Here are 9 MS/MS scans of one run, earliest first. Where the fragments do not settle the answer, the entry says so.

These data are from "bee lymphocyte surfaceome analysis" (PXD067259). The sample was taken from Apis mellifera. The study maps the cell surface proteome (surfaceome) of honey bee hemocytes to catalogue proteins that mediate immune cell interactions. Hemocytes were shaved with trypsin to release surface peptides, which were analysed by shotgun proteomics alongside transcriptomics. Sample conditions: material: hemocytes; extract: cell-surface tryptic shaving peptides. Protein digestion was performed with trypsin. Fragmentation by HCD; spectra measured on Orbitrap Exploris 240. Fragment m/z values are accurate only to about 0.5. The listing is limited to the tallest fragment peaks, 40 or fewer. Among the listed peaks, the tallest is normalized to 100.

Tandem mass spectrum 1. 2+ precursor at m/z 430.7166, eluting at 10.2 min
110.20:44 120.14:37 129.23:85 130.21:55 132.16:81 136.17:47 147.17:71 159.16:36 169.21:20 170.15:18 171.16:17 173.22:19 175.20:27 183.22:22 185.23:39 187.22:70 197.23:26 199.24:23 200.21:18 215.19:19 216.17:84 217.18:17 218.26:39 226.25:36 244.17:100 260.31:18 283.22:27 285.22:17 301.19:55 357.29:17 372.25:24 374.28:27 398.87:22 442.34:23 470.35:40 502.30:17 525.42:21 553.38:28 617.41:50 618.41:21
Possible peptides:
1. GWDQGVAK: strong, 85%
2. something unlisted: very weak, 15%
Annotated peaks:
y1-H2O+ 129.23
y1+ 147.17
immonium W 159.16
a2+ 216.17
y2+ 218.26
b2-H2O+ 226.25
b2+ 244.17
y4-NH3+ 357.29
y4+ 374.28
y5+ 502.30
y6+ 617.41
y6+ M+1 618.41

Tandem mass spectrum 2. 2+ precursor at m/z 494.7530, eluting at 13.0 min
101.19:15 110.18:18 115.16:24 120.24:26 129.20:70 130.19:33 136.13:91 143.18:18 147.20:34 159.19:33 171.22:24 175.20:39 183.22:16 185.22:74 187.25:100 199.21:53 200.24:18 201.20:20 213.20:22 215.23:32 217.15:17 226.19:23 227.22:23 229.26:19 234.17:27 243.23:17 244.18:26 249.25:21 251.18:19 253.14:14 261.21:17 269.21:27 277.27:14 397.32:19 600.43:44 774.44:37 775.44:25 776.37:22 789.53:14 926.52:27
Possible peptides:
1. VLDYTYSK: strong, 85%
2. something unlisted: very weak, 15%
Annotated peaks:
y1-H2O+ 129.20
immonium Y 136.13
y1+ 147.20
a2+ 185.22
b2+ 213.20
y2-NH3+ 217.15
y2+ 234.17
y3+ 397.32

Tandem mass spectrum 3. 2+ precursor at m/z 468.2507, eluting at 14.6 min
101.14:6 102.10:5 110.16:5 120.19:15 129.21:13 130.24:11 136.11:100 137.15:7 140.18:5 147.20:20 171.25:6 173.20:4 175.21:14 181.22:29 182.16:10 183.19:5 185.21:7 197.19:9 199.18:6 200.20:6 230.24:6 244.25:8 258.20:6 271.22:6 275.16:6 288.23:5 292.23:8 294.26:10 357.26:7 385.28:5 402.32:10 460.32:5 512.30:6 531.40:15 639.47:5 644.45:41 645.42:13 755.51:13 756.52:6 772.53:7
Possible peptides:
1. YQIENIR: very strong, 98%
Annotated peaks:
y1+ 175.21
y2-NH3+ 271.22
b2-NH3+ 275.16
y2+ 288.23
b2+ 292.23
y3-NH3+ 385.28
y3+ 402.32
y4+ 531.40
y5+ 644.45
y5+ M+1 645.42
y6-NH3+ 755.51
y6-NH3+ M+1 756.52
y6+ 772.53

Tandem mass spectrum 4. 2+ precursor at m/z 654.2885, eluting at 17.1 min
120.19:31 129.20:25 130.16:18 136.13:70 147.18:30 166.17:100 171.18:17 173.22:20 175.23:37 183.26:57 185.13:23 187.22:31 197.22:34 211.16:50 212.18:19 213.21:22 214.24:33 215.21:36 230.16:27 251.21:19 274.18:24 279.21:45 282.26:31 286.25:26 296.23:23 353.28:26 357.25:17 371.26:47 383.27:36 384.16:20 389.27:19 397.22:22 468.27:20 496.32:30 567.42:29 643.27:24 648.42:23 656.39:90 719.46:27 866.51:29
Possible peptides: not identified

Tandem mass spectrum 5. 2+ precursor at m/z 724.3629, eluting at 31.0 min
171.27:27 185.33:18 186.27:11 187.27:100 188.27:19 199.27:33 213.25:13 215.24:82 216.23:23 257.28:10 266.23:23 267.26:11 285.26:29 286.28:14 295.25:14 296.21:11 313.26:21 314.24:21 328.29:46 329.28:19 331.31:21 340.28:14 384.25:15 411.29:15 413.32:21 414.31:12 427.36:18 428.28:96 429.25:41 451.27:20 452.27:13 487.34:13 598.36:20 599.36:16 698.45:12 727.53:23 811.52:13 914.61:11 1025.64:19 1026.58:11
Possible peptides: no reliable match

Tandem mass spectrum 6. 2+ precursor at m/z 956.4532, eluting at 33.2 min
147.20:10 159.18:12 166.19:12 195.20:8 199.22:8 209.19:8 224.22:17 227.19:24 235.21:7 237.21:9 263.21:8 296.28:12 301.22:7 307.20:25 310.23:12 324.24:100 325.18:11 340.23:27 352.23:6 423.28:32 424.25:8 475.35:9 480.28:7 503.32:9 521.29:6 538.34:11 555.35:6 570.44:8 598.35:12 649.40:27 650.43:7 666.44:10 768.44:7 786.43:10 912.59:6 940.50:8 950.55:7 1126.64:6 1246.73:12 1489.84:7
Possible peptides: no confident match

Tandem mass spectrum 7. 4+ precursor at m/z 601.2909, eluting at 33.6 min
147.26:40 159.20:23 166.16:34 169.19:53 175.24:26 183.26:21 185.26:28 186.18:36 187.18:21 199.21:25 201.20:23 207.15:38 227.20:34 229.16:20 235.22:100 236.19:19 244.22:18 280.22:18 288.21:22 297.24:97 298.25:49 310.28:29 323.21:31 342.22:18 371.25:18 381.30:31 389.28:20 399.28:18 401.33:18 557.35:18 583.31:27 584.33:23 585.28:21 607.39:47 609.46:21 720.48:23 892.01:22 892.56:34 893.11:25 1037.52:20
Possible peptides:
1. EGQAPHPPMGLIHSDDLPEAYK: strong, 90%
Annotated peaks:
y1+ 147.26
a2+ 159.20
b2-H2O+ 169.19
b3-H2O+ 297.24
y2+ 310.28
y3+ 381.30
y5+ 607.39
y6+ 720.48
y16++ 892.01
y9+ 1037.52

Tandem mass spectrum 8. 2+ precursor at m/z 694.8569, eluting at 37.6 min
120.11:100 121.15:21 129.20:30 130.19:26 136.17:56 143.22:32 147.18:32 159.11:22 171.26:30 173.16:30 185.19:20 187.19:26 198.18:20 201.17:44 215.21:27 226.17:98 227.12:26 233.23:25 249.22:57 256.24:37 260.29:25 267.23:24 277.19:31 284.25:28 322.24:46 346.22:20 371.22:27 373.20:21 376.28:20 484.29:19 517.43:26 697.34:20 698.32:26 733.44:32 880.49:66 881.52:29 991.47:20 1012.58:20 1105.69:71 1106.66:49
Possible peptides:
1. (+42.01)-AGLPQFSEEQLK: strong, 95%
Annotated peaks:
immonium F 120.11
y1-H2O+ 129.20
a2+ 143.22
y1+ 147.18
b2+ 171.26
a3+ 256.24
y2+ 260.29
b3-NH3+ 267.23
b3+ 284.25
y3-NH3+ 371.22
y4+ 517.43
y6+ 733.44
y7+ 880.49
y7+ M+1 881.52
y8-NH3+ 991.47
y9+ 1105.69
y9+ M+1 1106.66

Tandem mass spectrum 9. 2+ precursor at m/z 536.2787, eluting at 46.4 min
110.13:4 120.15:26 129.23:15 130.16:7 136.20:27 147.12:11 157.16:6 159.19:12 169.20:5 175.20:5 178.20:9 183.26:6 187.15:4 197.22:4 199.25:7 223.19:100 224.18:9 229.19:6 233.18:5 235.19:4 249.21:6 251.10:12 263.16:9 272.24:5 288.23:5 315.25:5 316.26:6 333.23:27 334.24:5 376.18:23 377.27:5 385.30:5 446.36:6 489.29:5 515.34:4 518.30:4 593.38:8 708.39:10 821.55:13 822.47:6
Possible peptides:
1. SYIDFLWK: very strong, 98%
Annotated peaks:
immonium F 120.15
y1-H2O+ 129.23
immonium Y 136.20
y1+ 147.12
immonium W 159.19
a2+ 223.19
b2-H2O+ 233.18
b2+ 251.10
y2-H2O+ 315.25
y2-NH3+ 316.26
y2+ 333.23
y3+ 446.36
y4+ 593.38
y5+ 708.39
y6+ 821.55
y6+ M+1 822.47